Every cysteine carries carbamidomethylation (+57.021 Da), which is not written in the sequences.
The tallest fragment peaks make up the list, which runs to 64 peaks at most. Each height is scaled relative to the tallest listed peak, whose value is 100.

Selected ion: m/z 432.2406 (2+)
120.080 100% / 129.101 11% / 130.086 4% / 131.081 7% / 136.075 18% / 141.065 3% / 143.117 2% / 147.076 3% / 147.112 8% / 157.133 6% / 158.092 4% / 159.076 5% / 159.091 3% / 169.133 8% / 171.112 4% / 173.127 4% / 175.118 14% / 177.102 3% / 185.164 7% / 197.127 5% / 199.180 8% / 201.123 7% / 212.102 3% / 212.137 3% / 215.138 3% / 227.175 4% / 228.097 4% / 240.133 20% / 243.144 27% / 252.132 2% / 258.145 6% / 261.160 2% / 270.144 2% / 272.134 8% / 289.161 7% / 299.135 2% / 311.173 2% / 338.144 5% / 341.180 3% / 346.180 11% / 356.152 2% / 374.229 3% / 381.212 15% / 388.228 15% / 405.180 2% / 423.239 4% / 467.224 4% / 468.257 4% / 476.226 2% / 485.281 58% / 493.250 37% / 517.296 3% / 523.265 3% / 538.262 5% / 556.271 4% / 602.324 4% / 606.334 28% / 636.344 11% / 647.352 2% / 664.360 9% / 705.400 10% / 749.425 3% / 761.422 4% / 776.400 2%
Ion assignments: y1+ +R 175.118, y2+ +N 289.161, y3+ +G 346.180, y4+ +F 493.250, y5+ +I 606.334, y6+ +V 705.400, b2+ +GT 159.076, b3+ +V 258.145, y1-NH3+ 158.092, y2-NH3+ 272.134, y4-NH3+ 476.226, b2-H2O+ 141.065, b3-H2O+ 240.133, a2+ 131.081, int. TV-CO 173.127, int. TV 201.123, int. IF 261.160, F immonium 120.080
Suggested sequence: GTVIFGNR
P(correct): 0.99
PTMs: none
Share of listed intensity explained: 48%
Cleavages seen: 6 of 7
Precursor neutral mass: 862.467 Da

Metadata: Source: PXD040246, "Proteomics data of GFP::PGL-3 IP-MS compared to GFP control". The sample was obtained from Caenorhabditis elegans. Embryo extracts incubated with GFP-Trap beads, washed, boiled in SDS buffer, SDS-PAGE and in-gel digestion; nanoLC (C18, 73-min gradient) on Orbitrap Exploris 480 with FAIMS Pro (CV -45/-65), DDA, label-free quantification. Experimental condition: material: embryos; treatment: heat stress (26 °C); extract: GFP-Trap immunoprecipitation. Digest: trypsin. The mass spectrometer used was Orbitrap Exploris 480, with HCD as the fragmentation method.